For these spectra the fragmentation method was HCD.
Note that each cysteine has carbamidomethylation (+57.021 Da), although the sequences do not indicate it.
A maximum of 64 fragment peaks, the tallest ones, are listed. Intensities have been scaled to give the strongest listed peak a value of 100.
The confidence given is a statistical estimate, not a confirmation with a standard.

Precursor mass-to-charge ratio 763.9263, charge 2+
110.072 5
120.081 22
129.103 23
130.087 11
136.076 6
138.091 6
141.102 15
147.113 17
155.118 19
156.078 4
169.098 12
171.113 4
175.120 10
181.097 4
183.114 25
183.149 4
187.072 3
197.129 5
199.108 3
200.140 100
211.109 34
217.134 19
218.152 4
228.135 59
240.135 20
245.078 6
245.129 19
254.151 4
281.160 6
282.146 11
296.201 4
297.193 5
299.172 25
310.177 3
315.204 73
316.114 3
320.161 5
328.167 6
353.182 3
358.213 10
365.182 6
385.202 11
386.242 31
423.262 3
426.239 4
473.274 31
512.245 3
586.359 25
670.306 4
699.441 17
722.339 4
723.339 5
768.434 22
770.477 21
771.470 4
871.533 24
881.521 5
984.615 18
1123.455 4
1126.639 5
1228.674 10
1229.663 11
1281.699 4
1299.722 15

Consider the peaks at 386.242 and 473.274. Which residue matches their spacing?
It works out to 87.032, which fits serine (S) (residue mass 87.032).

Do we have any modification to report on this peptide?
None to report.

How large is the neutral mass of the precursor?
Subtract 1.00728 from the m/z and multiply the result by 2: 1525.838 Da.

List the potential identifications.
NLADELTAILSAPAK (very high)

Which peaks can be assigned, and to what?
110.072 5 none
120.081 22 none
129.103 23 y1-H2O
130.087 11 y1-NH3
136.076 6 none
138.091 6 none
141.102 15 int. AP-CO
147.113 17 y1
155.118 19 none
156.078 4 none
169.098 12 int. AP
171.113 4 none
175.120 10 none
181.097 4 none
183.114 25 none
183.149 4 none
187.072 3 int. AD
197.129 5 none
199.108 3 none
200.140 100 a2
211.109 34 b2-NH3
217.134 19 none
218.152 4 y2
228.135 59 b2
240.135 20 int. APA
245.078 6 int. DE
245.129 19 none
254.151 4 none
281.160 6 b3-H2O
282.146 11 b3-NH3
296.201 4 none
297.193 5 y3-H2O
299.172 25 b3
310.177 3 none
315.204 73 y3
316.114 3 int. ADE
320.161 5 none
328.167 6 none
353.182 3 none
358.213 10 none
365.182 6 none
385.202 11 none
386.242 31 y4
423.262 3 none
426.239 4 none
473.274 31 y5
512.245 3 none
586.359 25 y6
670.306 4 none
699.441 17 y7
722.339 4 none
723.339 5 none
768.434 22 none
770.477 21 y8
771.470 4 none
871.533 24 y9
881.521 5 none
984.615 18 y10
1123.455 4 none
1126.639 5 none
1228.674 10 y12
1229.663 11 none
1281.699 4 y13-H2O
1299.722 15 y13

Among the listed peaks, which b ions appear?
b2 and b3.

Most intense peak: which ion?
m/z 200.140 corresponds to a2, i.e. the first 2 residues (NL), charge 1+, minus CO.